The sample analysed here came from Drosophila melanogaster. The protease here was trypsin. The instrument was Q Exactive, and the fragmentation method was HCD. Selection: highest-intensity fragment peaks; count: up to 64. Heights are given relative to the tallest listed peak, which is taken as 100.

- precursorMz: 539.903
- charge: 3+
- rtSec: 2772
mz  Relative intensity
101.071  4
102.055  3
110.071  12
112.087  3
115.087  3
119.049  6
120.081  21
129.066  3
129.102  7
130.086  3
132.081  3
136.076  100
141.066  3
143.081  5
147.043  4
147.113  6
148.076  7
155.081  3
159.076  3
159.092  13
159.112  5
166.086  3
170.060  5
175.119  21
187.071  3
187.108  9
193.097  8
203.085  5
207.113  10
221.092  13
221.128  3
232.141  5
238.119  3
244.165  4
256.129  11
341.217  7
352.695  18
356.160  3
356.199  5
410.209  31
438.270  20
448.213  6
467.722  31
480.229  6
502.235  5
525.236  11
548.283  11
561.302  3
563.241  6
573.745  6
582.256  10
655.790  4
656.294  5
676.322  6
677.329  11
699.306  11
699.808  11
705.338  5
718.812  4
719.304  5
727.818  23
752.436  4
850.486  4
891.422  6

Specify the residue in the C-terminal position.
Arginine, R.

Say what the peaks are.
y1: 175.119
y4: 548.283
y5^2: 352.695
y6^2: 410.209
y7^2: 467.722
y8^2: 525.236
y9^2: 582.256
y10^2: 655.790
y11^2: 699.306
y12^2: 727.818
b2: 221.092
y9-17^2: 573.745
y12-18^2: 718.812
y12-17^2: 719.304
a2: 193.097
imm(E): 102.055
imm(R-17): 112.087
imm(F): 120.081
imm(Y): 136.076
y10^2+i: 656.294
y11^2+i: 699.808

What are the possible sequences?
#1 YGSFNN(deam)DDRPFER [probable]

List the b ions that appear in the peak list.
b2.

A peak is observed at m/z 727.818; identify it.
That's y12^2 at m/z 727.818, in other words the last 12 residues (GSFNNDDRPFER), charge 2+.

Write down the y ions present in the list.
y1, y4, y5, y6, y7, y8, y9, y10, y11 and y12.